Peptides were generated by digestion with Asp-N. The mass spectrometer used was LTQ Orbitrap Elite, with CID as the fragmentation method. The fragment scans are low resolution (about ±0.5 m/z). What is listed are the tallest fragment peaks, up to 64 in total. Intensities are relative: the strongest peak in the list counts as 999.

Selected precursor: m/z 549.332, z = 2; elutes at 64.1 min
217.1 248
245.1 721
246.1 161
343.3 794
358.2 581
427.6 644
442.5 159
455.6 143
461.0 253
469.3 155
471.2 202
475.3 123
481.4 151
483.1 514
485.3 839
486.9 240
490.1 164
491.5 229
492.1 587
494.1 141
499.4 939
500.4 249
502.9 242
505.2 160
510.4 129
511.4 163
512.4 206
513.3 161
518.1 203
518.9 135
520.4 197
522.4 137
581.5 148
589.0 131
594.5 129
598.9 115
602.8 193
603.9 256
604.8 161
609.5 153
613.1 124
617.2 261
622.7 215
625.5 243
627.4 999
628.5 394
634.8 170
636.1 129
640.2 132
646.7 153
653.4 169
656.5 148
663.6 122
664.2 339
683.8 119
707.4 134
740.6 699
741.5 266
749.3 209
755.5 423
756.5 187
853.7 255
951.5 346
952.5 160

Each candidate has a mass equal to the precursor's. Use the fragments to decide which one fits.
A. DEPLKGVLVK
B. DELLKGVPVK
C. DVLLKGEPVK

B - DELLKGVPVK.

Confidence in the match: very high, 99%
Annotated peaks: {"627.4": "y6", "499.4": "y5", "343.3": "y3", "245.1": "b2", "740.6": "y7", "427.6": "y8^2", "492.1": "y9^2", "358.2": "b3", "755.5": "b7", "628.5": "y6 iso1", "951.5": "b9", "741.5": "y7 iso1", "853.7": "y8", "500.4": "y5 iso1", "217.1": "a2", "471.2": "b4", "756.5": "b7 iso1", "952.5": "b9 iso1", "442.5": "y4", "656.5": "b6"}